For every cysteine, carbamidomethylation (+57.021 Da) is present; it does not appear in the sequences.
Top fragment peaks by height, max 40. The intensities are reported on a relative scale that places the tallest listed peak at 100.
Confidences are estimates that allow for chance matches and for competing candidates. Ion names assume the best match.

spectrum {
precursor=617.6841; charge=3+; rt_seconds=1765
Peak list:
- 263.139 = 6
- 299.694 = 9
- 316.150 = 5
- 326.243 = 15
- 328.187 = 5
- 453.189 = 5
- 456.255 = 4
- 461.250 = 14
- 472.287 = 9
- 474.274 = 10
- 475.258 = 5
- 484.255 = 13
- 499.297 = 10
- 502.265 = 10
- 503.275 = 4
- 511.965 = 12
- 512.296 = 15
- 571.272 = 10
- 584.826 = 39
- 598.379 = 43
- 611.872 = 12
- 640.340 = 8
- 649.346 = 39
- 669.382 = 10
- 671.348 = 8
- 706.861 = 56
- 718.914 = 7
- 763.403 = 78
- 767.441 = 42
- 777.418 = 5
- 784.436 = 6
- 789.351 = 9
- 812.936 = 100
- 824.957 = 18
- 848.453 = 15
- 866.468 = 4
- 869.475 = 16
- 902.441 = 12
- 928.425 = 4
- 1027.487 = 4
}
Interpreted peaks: 299.694: y(5)(2+), 326.243: b(3), 328.187: int(VLD), 571.272: int(PTSGLD), 584.826: y(11)(2+), 598.379: y(5), 640.340: y(12)-18(2+), 649.346: y(12)(2+), 706.861: y(13)(2+), 763.403: y(14)(2+), 812.936: y(15)(2+), 869.475: y(16)(2+)
Best hit: LLVLDEPTSGLDPLGRR [strong]
PTMs: none; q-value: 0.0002; Source protein: PilH (pilH, O30385); Location: 169-185; Taxon: Myxococcus xanthus; Precursor neutral mass: 1850.030 Da; Order not shown by the fragments: P7-D12, P13-R17

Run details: Sample from Myxococcus xanthus DK 1622. Conditions of this sample: strain: DK1622 background; material: cells. The protease here was trypsin. Which instrument and fragmentation? Orbitrap Exploris 480 and HCD.